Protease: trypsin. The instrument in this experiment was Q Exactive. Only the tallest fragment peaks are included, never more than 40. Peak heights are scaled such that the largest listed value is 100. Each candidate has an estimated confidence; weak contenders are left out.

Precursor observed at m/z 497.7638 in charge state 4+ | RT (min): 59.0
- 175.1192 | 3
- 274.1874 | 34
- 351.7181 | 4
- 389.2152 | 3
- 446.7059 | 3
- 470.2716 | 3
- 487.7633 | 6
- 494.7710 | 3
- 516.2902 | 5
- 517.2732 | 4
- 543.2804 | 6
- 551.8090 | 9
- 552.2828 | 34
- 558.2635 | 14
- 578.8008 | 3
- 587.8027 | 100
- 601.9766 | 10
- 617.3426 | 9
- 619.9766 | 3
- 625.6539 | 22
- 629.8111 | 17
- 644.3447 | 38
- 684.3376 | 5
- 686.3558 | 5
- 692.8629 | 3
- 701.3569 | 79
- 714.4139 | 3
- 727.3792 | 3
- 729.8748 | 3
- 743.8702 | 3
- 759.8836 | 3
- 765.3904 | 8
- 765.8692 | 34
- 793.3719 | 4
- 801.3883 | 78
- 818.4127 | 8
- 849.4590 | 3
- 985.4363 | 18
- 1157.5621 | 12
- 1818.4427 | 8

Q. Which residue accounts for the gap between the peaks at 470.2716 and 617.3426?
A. It works out to 147.0710, which fits phenylalanine (F) (residue mass 147.0684).

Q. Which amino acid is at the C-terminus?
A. Arginine, written R.

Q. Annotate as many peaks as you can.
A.
y1+ +R 175.1192
y2+ +V 274.1874
y3+ +D 389.2152
y4+ +Q 517.2732
y6+ +PS 701.3569
y12++ 629.8111
y13++ +L 686.3558
y14++ +F 759.8836
y16+++ +ER 601.9766
y17+++ +A 625.6539
b4+ 470.2716
b5+ +F 617.3426
b12++ 644.3447
b13++ +P 692.8629
y6-NH3+ 684.3376
b14-H2O++ 727.3792

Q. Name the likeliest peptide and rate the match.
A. LAERFLSAGRADPSQDVR
Match confidence: high, 99%

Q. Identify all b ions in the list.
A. b4, b5, b12 and b13.

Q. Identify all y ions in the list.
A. y1, y2, y3, y4, y6, y12, y13, y14, y16 and y17.

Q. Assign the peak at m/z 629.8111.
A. m/z 629.8111 is labelled y12++, which refers to the last 12 residues (SAGRADPSQDVR), charge 2+.

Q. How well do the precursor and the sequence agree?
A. Expected m/z 497.7632; deviation +1.3 ppm.